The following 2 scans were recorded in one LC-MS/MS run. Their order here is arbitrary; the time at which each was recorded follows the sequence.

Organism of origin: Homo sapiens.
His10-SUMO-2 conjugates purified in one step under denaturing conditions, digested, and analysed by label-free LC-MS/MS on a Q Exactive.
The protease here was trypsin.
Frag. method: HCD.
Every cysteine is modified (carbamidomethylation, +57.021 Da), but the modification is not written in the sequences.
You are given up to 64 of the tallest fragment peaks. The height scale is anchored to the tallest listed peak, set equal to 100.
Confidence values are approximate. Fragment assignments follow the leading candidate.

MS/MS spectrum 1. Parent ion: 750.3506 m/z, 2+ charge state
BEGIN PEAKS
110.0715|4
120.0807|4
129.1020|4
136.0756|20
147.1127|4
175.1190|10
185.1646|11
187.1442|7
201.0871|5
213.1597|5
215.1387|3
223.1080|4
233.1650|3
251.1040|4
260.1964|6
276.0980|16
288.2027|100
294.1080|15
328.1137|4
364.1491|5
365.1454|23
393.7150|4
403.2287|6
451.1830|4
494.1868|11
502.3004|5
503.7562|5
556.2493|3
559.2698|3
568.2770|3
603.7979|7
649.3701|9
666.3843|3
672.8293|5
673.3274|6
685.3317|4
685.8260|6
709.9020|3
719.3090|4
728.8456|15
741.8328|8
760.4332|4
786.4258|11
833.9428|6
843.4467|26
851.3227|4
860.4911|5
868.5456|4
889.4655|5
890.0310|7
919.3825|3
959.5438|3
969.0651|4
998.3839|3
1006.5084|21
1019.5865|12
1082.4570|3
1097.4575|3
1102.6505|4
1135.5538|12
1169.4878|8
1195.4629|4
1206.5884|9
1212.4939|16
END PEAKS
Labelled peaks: 110.0715 immonium H, 120.0807 immonium F, 136.0756 immonium Y, 175.1190 y1, 201.0871 int AE, 276.0980 b2-H2O, 288.2027 y2, 294.1080 b2, 364.1491 int YAE, 365.1454 b3, 393.7150 y6^2+, 403.2287 y3, 494.1868 b4, 502.3004 y4, 503.7562 y8^2+, 559.2698 y9-H2O^2+, 568.2770 y9^2+, 603.7979 y10^2+, 649.3701 y5, 685.3317 y11^2+, 741.8328 p-NH3^2+, 786.4258 y6, 843.4467 y7, 851.3227 b7, 1006.5084 y8, 1097.4575 b9, 1135.5538 y9, 1206.5884 y10, 1212.4939 b10
Peptide matches:
1) [Carbamyl]-SYAEYGHFVDIR	0.99
Recorded at 79.6 min

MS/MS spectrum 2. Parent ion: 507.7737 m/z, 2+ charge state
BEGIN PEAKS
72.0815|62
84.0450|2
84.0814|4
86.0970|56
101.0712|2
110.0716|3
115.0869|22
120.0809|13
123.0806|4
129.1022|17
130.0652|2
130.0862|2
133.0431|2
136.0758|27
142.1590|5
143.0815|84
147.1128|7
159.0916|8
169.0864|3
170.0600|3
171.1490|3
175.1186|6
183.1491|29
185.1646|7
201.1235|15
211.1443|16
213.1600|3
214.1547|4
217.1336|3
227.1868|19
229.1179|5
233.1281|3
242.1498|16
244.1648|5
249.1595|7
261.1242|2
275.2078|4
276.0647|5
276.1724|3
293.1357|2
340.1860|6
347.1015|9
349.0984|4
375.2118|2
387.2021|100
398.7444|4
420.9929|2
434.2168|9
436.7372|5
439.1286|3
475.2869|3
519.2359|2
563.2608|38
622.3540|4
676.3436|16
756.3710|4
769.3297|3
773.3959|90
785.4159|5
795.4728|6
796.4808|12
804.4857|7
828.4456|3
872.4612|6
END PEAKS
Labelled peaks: 72.0815 immonium V, 84.0450 immonium E-H2O, 86.0970 immonium L/I, 115.0869 a1, 133.0431 immonium C(cam), 143.0815 b1, 175.1186 y1, 183.1491 int PI-CO, 201.1235 int EV-CO, 211.1443 int PI, 214.1547 a2, 229.1179 int EV, 242.1498 b2, 340.1860 int PIE, 387.2021 y6^2+, 434.2168 y3, 436.7372 y7^2+, 563.2608 y4, 676.3436 y5, 756.3710 y6-NH3, 773.3959 y6, 872.4612 y7
Peptide matches:
1) [Carbamyl]-VVPIEVCR	0.99
Recorded at 73.1 min